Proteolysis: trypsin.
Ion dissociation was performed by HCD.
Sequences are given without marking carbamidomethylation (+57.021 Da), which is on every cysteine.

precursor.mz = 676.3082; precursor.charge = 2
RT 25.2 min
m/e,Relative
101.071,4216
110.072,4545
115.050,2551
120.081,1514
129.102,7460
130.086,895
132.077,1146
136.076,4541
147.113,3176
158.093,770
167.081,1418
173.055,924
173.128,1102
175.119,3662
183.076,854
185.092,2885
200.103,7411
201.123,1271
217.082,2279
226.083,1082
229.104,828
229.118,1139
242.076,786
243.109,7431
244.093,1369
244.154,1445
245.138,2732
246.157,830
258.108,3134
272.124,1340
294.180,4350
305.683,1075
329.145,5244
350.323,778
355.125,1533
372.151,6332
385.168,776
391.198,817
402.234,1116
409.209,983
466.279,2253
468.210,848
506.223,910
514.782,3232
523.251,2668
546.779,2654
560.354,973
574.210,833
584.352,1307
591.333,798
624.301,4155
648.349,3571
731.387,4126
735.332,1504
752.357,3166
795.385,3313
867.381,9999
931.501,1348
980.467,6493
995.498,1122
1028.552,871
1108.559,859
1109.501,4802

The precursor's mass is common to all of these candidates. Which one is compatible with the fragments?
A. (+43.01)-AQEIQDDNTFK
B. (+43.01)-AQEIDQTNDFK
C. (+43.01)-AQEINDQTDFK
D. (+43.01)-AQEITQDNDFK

B

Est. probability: 85%
What each peak is: imm(Q) (101.071), b1 (115.050), imm(F) (120.081), y1-18 (129.102), y1-17 (130.086), y1 (147.113), int(ID-28) (201.123), b2-17 (226.083), int(ID) (229.118), b2 (243.109), int(DQ) (244.093), int(QE) (258.108), y2 (294.180), b3-17 (355.125), b3 (372.151), y3-18 (391.198), y3 (409.209), b4-17 (468.210), y4-17 (506.223), y4 (523.251), y5 (624.301), y6-17 (735.332), y6 (752.357), y7 (867.381), y8 (980.467), y9 (1109.501)